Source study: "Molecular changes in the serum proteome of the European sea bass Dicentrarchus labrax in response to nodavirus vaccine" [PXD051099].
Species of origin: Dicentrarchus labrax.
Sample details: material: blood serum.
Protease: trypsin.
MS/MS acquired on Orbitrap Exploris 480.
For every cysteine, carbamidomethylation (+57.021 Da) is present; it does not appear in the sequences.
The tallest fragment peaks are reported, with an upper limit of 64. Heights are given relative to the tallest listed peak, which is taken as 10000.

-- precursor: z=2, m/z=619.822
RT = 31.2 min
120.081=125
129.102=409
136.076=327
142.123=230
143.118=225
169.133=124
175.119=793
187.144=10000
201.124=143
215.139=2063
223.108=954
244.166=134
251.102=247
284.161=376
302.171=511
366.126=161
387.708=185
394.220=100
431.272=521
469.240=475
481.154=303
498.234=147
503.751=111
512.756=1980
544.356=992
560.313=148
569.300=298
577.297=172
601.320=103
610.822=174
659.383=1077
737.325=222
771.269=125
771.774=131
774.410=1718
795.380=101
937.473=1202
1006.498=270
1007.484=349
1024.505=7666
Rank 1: TISYDDIKQR
Estimated probability: 99%
Runners-up: nothing close
PTMs: none
Monoisotopic mass: 1237.6303 Da
Matched intensity: 93%
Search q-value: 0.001
Peak annotations: 175.119 y1, 431.272 y3, 544.356 y4, 659.383 y5, 774.410 y6, 387.708 y6²⁺, 937.473 y7, 469.240 y7²⁺, 1024.505 y8, 512.756 y8²⁺, 569.300 y9²⁺, 215.139 b2, 302.171 b3, 1006.498 y8-H2O, 1007.484 y8-NH3, 503.751 y8-H2O²⁺, 284.161 b3-H2O, 187.144 a2, 610.822 prec-H2O²⁺, 201.124 internal-IS, 223.108 internal-SY-CO, 251.102 internal-SY, 366.126 internal-SYD, 481.154 internal-SYDD, 136.076 imm(Y)